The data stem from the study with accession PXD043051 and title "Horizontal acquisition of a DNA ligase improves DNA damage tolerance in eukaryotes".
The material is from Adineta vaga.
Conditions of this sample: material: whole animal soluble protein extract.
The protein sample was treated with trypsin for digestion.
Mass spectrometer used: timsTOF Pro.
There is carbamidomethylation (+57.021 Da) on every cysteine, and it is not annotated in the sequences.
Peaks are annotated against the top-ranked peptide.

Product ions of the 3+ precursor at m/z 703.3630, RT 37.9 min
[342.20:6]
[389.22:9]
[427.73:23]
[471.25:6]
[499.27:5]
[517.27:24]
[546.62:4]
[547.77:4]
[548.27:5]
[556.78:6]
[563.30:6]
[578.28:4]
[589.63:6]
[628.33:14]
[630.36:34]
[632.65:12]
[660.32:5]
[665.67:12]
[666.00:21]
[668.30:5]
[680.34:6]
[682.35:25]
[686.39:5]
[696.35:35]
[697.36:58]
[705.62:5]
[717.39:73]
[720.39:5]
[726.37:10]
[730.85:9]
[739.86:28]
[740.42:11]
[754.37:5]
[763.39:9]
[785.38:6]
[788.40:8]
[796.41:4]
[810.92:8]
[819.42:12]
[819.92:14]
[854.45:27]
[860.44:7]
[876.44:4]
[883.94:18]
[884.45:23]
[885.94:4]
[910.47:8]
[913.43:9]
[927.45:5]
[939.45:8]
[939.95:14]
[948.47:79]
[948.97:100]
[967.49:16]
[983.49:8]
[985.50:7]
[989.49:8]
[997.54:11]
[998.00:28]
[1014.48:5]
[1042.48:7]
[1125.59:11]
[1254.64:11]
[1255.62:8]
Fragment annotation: 983.49 = y8 | 819.42 = y13^2 | 883.94 = y14^2 | 589.63 = y14^3 | 948.47 = y15^2 | 632.65 = y15^3 | 998.00 = y16^2 | 665.67 = y16^3 | 342.20 = b3 | 471.25 = b4 | 740.42 = b6 | 997.54 = b8 | 499.27 = b8^2 | 1125.59 = b9 | 563.30 = b9^2 | 967.49 = b16^2 | 547.77 = y9-17^2 | 754.37 = y12-17^2 | 810.92 = y13-17^2 | 939.45 = y15-18^2 | 939.95 = y15-17^2 | 989.49 = y16-17^2 | 697.36 = parent-18^3 | 548.27 = y9-17^2 13C | 666.00 = y16^3 13C | 819.92 = y13^2 13C | 948.97 = y15^2 13C
Candidates: {"LVEELRQEQDH(ox)ALQVER": "65%", "other": "35%"}
Neutral mass: 2107.067 Da